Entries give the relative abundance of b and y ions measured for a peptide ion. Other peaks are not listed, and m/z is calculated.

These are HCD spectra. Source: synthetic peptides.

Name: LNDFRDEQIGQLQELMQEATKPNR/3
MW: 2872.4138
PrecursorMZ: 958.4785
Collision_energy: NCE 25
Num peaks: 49
175.119 103 y1
343.701 65 y6++
386.215 999 y3
408.222 49 y7++
472.251 146 y8++
509.733 62 b8++
514.310 253 y4
537.772 95 y9++
566.275 55 b9++
594.314 139 y10++
615.357 278 y5
658.815 326 b11++
686.394 293 y6
715.357 143 b12++
722.864 165 y12++
761.358 96 b6
779.386 292 b13++
779.406 292 y13++
815.437 296 y7
843.436 84 y14++
843.908 495 b14++
871.946 199 y15++
890.400 95 b7
900.450 210 b15++
928.488 137 y16++
943.496 522 y8
965.970 89 b16++
992.518 57 y17++
1018.459 191 b8
1029.999 53 b17++
1057.039 85 y18++
1074.536 402 y9
1094.521 122 b18++
1114.552 83 y19++
1130.039 98 b19++
1131.543 303 b9
1180.563 94 b20++
1187.620 170 y10
1244.610 120 b21++
1316.623 314 b11
1316.663 314 y11
1323.651 48 y22++
1350.158 55 b23++
1429.707 141 b12
1444.721 131 y12
1557.766 76 b13
1557.805 76 y13
1686.808 53 b14
1930.933 49 b16

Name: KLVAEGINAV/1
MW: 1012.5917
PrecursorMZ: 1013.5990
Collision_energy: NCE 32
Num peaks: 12
242.186 74 b2
303.166 107 y3
341.255 279 b3
412.292 393 b4
541.334 642 b5
598.356 454 b6
602.314 80 y6
673.352 101 y7
711.440 999 b7
772.420 42 y8
825.483 394 b8
896.520 516 b9

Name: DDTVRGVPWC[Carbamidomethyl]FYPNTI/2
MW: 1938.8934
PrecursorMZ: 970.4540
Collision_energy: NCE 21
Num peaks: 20
132.102 9 y1
233.150 37 y2
444.245 999 y4
587.278 48 b5
607.309 215 y5
667.303 34 b11++
743.368 933 b7
748.835 69 b12++
797.361 42 b13++
840.421 17 b8
854.383 45 b14++
855.427 17 y14++
904.907 282 b15++
914.408 52 y7
1026.500 76 b9
1186.531 53 b10
1197.540 459 y9
1333.599 98 b11
1353.630 13 y11
1496.663 321 b12

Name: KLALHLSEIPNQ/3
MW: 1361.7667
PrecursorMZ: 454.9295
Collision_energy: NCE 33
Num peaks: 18
147.076 735 y1
242.186 35 b2
261.119 98 y2
282.187 52 b5++
313.223 15 b3
338.729 62 b6++
358.172 124 y3
382.245 168 b7++
426.307 31 b4
446.766 999 b8++
503.308 503 b9++
551.835 54 b10++
563.366 156 b5
608.856 9 b11++
676.450 118 b6
763.482 46 b7
892.525 464 b8
1005.609 215 b9

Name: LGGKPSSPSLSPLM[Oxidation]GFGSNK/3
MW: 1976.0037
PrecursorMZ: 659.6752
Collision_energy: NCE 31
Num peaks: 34
131.081 49 y2++
147.113 186 y1
171.113 122 b2
227.145 14 b5++
228.134 53 b3
261.156 73 y2
348.188 67 y3
356.229 101 b4
362.703 43 b8++
405.209 185 y4
406.219 132 b9++
435.213 37 y8++
453.282 30 b5
462.761 53 b10++
483.739 999 y9++
506.277 155 b11++
527.255 266 y10++
540.314 53 b6
552.278 112 y5
554.803 38 b12++
609.299 493 y6
627.346 341 b7
675.840 40 y13++
756.334 398 y7
811.431 547 b9
869.419 208 y8
875.446 84 y17++
924.515 227 b10
932.467 59 y19++
966.471 895 y9
1011.547 306 b11
1053.503 269 y10
1108.600 38 b12
1166.587 34 y11

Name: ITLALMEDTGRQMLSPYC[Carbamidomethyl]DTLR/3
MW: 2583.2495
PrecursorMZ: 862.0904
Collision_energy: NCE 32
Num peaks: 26
175.119 385 y1
215.139 659 b2
288.203 71 y2
328.223 161 b3
389.251 618 y3
399.260 425 b4
462.716 213 y7++
504.278 71 y4
512.344 54 b5
664.308 121 y5
798.885 140 y13++
827.372 163 y6
849.409 850 y14++
906.922 277 y15++
924.424 659 y7
971.443 376 y16++
1011.456 605 y8
1036.964 999 y17++
1093.506 740 y18++
1124.541 205 y9
1129.024 635 y19++
1185.566 554 y20++
1236.090 189 y21++
1255.581 121 y10
1329.683 86 b12
1383.640 91 y11

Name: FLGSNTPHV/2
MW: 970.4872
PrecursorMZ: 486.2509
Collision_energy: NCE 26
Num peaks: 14
118.086 6 y1
255.145 26 y2
261.160 206 b2
318.181 22 b3
352.198 186 y3
405.213 5 b4
412.717 40 y8++
427.711 6 b8++
453.246 21 y4
519.256 2 b5
567.289 36 y5
654.321 62 y6
711.342 999 y7
824.426 103 y8

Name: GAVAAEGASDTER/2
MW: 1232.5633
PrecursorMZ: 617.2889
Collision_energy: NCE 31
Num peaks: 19
129.066 66 b2
175.119 81 y1
228.134 579 b3
299.171 261 b4
370.208 155 b5
405.209 104 y3
432.688 26 y8++
468.207 29 y9++
499.251 48 b6
503.725 31 y10++
520.236 68 y4
553.260 20 y11++
556.273 29 b7
607.268 249 y5
678.305 192 y6
735.327 999 y7
864.369 744 y8
935.406 720 y9
1006.444 559 y10

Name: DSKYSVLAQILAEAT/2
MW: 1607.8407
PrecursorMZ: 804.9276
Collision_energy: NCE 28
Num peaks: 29
120.066 186 y1
191.103 510 y2
203.066 31 b2
320.145 218 y3
331.161 101 b3
391.182 242 y4
397.208 38 b7++
432.727 126 b8++
494.225 138 b4
496.756 559 b9++
504.266 259 y5
553.298 999 b10++
581.257 123 b5
609.840 614 b11++
617.350 144 y6
645.359 353 b12++
680.325 332 b6
709.880 183 b13++
745.398 244 b14++
745.409 244 y7
793.409 348 b7
816.446 64 y8
864.446 319 b8
929.530 66 y9
992.505 769 b9
1105.589 852 b10
1218.673 443 b11
1289.710 225 b12
1418.753 134 b13

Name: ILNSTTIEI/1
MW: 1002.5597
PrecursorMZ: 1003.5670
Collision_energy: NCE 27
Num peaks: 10
227.175 447 b2
261.145 170 y2
341.218 854 b3
374.229 166 y3
428.250 630 b4
475.276 160 y4
529.298 309 b5
630.346 999 b6
743.430 387 b7
872.472 454 b8

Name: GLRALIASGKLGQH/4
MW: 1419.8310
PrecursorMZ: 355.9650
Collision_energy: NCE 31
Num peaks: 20
156.077 792 y1
171.113 27 b2
256.171 42 b5++
284.135 34 y2
291.672 83 y5++
320.182 199 y6++
327.214 263 b3
341.157 247 y3
363.698 561 y7++
398.251 373 b4
399.217 413 y8++
417.582 27 y12+++
454.241 350 y4
455.759 25 y9++
511.335 999 b5
582.336 55 y5
624.419 115 b6
639.357 165 y6
726.389 155 y7
797.426 42 y8

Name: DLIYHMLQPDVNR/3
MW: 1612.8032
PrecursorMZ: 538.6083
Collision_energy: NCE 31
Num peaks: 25
175.119 48 y1
229.118 209 b2
289.162 37 y2
300.659 220 y5++
342.202 33 b3
387.186 4 b6++
388.230 245 y3
421.230 4 y7++
503.257 142 y4
505.266 7 b4
507.758 3 b8++
555.280 182 y9++
556.284 6 b9++
600.310 999 y5
636.811 77 y10++
642.325 91 b5
693.353 91 y11++
728.369 97 y6
773.365 156 b6
841.453 139 y7
886.449 131 b7
972.493 154 y8
1014.508 31 b8
1109.552 24 y9
1272.615 4 y10

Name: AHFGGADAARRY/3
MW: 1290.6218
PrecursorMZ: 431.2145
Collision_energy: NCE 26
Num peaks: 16
182.081 66 y1
209.103 424 b2
283.164 1 y4++
318.682 234 y5++
328.643 1 b7++
356.172 76 b3
411.714 3 y7++
413.193 4 b4
440.225 20 y8++
468.736 320 y9++
470.215 3 b5
541.252 4 b6
542.270 999 y10++
610.800 18 y11++
636.358 2 y5
656.279 22 b7